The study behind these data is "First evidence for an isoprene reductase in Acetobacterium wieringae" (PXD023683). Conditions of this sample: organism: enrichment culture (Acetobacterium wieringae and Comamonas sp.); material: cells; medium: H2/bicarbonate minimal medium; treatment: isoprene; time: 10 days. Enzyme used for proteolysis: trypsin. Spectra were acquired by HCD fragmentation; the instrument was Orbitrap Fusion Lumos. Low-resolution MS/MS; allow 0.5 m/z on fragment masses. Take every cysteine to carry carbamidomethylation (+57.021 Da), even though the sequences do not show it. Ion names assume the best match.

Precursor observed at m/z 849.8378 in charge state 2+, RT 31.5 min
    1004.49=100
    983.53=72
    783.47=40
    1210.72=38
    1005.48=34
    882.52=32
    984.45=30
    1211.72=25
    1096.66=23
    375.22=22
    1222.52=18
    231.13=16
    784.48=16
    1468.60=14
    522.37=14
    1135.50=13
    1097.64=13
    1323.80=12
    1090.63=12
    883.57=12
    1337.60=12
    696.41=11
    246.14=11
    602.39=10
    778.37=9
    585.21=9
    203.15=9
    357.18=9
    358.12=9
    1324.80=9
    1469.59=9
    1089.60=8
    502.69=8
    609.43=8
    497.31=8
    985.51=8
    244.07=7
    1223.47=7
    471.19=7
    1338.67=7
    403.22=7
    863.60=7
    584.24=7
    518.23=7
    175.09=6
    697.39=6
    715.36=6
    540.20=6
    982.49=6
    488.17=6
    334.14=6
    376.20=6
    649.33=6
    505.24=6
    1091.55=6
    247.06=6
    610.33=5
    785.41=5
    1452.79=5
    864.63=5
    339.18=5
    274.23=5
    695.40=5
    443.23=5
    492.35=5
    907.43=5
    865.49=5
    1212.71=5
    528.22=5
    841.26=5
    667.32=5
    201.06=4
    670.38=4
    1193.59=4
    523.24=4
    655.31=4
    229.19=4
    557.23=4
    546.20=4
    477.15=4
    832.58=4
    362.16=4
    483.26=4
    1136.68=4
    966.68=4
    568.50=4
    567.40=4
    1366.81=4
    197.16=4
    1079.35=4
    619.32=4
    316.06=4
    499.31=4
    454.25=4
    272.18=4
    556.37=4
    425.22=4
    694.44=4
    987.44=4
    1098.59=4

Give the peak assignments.
175.09: y1 | 274.23: y2 | 403.22: y3 | 518.23: y4 | 649.33: y5 | 778.37: y6 | 907.43: y7 | 454.25: y7²⁺ | 1004.49: y8 | 502.69: y8²⁺ | 1135.50: y9 | 1222.52: y10 | 1337.60: y11 | 1468.60: y12 | 231.13: b2 | 362.16: b3 | 477.15: b4 | 695.40: b6 | 987.44: y8-NH3 | 546.20: b5-H2O | 203.15: a2 | 334.14: a3 | 667.32: a6 | 1005.48: y8 13C | 1136.68: y9 13C | 1223.47: y10 13C | 1338.67: y11 13C | 1469.59: y12 13C

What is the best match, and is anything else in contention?
1) TEMDSMPEEMDEVR	99%

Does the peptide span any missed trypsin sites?
No, none.